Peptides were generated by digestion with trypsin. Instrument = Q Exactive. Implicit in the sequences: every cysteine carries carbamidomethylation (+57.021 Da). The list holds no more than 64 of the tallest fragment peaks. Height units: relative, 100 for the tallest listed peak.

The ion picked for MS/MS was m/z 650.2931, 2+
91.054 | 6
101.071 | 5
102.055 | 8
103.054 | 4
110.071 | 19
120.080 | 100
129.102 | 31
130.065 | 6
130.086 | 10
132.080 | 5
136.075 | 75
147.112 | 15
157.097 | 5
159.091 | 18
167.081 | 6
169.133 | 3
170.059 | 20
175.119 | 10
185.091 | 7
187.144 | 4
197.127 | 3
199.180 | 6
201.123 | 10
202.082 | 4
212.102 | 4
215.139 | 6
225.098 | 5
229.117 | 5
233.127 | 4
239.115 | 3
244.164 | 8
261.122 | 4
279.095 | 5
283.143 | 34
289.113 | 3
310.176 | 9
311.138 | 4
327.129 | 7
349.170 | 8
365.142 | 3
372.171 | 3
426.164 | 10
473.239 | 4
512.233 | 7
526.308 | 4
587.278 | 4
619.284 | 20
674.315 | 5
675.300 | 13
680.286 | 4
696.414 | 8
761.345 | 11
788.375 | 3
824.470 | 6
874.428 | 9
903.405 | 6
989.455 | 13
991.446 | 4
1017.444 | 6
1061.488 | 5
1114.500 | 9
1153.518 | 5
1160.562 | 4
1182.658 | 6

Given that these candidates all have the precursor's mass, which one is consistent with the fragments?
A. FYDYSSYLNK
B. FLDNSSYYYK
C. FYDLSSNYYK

Best fit: C
Matched fragment ions of the b and y series: 5 for A, 3 for B and 10 for C.

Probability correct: 0.90
Annotation: y1 (147.112), y2 (310.176), y3 (473.239), y4 (587.278), y5 (674.315), y6 (761.345), y7 (874.428), y8 (989.455), b2 (311.138), b3 (426.164), y1-H2O (129.102), y1-NH3 (130.086), y6-H2O²⁺ (372.171), a2 (283.143), int. LS (201.123), int. SN (202.082), int. DL (229.117), int. YD (279.095), int. SSN (289.113), int. SNY (365.142), F immonium (120.080), Y immonium (136.075)